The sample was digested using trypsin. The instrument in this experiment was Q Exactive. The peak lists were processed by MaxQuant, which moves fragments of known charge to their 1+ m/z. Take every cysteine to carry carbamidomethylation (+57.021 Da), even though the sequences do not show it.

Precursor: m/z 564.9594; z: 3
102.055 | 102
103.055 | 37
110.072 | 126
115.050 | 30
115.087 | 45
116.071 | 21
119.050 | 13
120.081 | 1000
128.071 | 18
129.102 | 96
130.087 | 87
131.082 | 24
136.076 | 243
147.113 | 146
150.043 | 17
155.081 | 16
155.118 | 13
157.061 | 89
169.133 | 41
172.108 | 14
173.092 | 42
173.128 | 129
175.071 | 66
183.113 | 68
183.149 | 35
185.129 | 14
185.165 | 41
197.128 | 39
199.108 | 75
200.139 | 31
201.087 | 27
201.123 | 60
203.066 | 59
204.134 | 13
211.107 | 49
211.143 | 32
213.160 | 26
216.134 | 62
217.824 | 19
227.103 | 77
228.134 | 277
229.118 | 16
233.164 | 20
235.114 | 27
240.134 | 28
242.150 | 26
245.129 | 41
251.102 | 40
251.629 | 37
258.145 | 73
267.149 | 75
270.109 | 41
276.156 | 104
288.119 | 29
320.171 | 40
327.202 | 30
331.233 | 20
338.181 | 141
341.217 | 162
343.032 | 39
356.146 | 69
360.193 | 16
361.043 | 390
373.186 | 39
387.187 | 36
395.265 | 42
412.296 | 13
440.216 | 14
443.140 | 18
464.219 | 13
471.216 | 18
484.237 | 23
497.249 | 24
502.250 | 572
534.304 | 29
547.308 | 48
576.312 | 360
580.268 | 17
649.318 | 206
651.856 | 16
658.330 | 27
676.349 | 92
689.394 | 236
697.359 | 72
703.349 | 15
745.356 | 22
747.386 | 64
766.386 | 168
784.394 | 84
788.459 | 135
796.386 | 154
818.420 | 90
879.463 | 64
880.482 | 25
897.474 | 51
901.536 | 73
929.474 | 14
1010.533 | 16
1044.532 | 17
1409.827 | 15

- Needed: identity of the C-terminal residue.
  That is lysine (K).

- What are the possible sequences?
  VTHPVYSLFFPEEK - near certain, 99%

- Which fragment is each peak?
  102.055	immonium E
110.072	immonium H
120.081	immonium F
129.102	y1-H2O
130.087	y1-NH3
136.076	immonium Y
147.113	y1
169.133	int PV-CO
173.128	a2
183.113	b2-H2O
197.128	int PV
199.108	int PE-CO
201.123	b2
227.103	int PE
245.129	int FP
251.102	int YS
251.629	y4²⁺
258.145	y2-H2O
276.156	y2
320.171	b3-H2O
338.181	b3
356.146	int PEE
360.193	int PVY
387.187	y3-H2O
484.237	y4-H2O
497.249	int HPVY
502.250	y4
534.304	b5
649.318	y5
697.359	b6
766.386	b7-H2O
784.394	b7
796.386	y6
879.463	b8-H2O
897.474	b8
1044.532	b9

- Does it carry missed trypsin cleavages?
  None.

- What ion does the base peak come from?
  It is immonium F at m/z 120.081: the immonium ion of phenylalanine.